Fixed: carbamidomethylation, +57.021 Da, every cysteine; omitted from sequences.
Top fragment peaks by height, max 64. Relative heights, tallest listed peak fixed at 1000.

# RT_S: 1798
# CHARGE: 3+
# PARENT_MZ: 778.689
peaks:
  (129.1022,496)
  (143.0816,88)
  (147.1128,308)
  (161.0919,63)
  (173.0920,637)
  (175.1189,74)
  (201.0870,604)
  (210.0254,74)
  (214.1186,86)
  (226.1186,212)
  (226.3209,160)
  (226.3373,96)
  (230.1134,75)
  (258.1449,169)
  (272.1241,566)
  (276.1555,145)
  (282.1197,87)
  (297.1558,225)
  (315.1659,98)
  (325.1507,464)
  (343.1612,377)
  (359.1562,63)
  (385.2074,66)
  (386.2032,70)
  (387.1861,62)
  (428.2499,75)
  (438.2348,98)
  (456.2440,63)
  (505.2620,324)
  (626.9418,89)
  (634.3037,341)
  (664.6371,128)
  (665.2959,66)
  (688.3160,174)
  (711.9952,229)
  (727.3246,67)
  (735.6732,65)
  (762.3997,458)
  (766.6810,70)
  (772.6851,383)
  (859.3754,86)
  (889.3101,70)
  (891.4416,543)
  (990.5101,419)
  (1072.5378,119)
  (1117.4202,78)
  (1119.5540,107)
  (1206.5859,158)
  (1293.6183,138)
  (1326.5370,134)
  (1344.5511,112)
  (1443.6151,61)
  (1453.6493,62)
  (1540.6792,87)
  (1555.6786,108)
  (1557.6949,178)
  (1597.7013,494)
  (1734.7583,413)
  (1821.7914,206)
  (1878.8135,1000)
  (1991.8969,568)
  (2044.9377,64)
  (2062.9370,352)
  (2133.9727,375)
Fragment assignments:
- y17, 1878.8135
- a2, 173.0920
- b2, 201.0870
- y18, 1991.8969
- b3, 272.1241
- y7, 891.4416
- y1-H2O, 129.1022
- y14, 1597.7013
- b4-H2O, 325.1507
- y6, 762.3997
- y8, 990.5101
- y15, 1734.7583
- prec-H2O+++, 772.6851
- b4, 343.1612
- y20, 2133.9727
- y19, 2062.9370
- y5, 634.3037
- y4, 505.2620
- y1, 147.1128
- y20+++, 711.9952
- y16, 1821.7914
- y19+++, 688.3160
- y2-H2O, 258.1449
- y10, 1206.5859
- y2, 276.1555
- y11, 1293.6183
- b14-H2O, 1326.5370
- b14, 1344.5511
- y9, 1119.5540
- a4, 315.1659
- b5-H2O, 438.2348
- internal AA, 143.0816
- internal GSH, 282.1197
- y13, 1540.6792
- internal AAA, 214.1186
- y15-NH3++, 859.3754
- a5, 428.2499
- internal TQ, 230.1134
- y3-H2O, 386.2032
- y12++, 727.3246
- y21+++, 735.6732
- y19-H2O, 2044.9377
- internal ETQ, 359.1562
- b5, 456.2440
- y3-NH3, 387.1861
- y12, 1453.6493
- b15, 1443.6151
Sequence: EAAALGSHGSCSSEVEKETQEK (prob. 0.99)
Elemental formula: C93H152N28O40S
Monoisotopic mass: 2333.0441 Da
Matched intensity: 87%
Bonds covered: 20 of 21
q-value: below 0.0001
Measured neutral mass: 2333.045 Da
Residues the ladder does not order: T19-Q20

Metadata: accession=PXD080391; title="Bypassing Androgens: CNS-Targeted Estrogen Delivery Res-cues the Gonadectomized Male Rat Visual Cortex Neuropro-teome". The sample under study is from Rattus norvegicus. The sample: strain: Brown Norway; material: visual cortex. Protease for the digest: trypsin. Spectrometer: Orbitrap Exploris 480.